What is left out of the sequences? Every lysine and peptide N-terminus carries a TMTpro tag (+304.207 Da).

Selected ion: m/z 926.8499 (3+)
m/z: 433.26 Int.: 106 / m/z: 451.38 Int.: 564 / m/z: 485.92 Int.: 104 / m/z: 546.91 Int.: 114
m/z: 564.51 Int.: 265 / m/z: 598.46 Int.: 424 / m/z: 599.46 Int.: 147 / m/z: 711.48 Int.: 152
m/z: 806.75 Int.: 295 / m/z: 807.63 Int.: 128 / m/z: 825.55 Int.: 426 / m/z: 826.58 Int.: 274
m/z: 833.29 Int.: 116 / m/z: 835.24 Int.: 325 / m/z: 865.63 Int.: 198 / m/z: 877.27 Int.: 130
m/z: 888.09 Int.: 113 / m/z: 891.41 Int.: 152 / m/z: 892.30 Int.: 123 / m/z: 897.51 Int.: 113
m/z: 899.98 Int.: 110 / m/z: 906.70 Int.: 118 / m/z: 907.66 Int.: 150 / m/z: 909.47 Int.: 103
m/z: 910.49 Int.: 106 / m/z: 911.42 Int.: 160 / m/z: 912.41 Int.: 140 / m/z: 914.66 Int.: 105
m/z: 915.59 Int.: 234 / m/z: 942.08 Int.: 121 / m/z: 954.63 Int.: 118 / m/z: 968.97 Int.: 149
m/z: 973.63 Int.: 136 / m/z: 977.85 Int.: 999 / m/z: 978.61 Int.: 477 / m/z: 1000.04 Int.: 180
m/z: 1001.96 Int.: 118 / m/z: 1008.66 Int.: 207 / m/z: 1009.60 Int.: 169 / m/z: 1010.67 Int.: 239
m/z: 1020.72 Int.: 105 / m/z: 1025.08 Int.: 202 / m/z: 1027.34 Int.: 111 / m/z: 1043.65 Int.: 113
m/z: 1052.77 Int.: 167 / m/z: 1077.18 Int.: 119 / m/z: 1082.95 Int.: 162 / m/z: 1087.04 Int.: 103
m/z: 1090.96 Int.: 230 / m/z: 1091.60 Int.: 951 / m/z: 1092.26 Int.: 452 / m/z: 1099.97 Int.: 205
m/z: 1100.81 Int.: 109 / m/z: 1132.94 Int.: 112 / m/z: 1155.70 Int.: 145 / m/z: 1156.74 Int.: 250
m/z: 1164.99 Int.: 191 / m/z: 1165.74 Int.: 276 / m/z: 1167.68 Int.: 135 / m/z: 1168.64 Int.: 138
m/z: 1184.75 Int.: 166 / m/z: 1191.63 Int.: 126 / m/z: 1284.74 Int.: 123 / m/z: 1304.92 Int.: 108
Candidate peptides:
- TINDFLFQSQIDNINLFK, 90%
Elemental formula: C116[13C]14H202N26[15N]4O36
Error: +1.1 ppm
Matched intensity: 31%
Cleavages seen: 8 of 17
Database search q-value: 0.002
Annotation:
- 451.38: y1
- 598.46: y2
- 711.48: y3
- 825.55: y4
- 1052.77: y6
- 1167.68: y7
- 1008.66: b6
- 1155.70: b7
- 806.75: b11²⁺
- 977.85: b14²⁺
- 599.46: y2 isotope
- 826.58: y4 isotope
- 1009.60: b6 isotope

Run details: The sample comes from Homo sapiens. Proteolysis: trypsin. Note that the data were acquired on Orbitrap Fusion Lumos with CID fragmentation. Fragment tolerance: 0.5 m/z.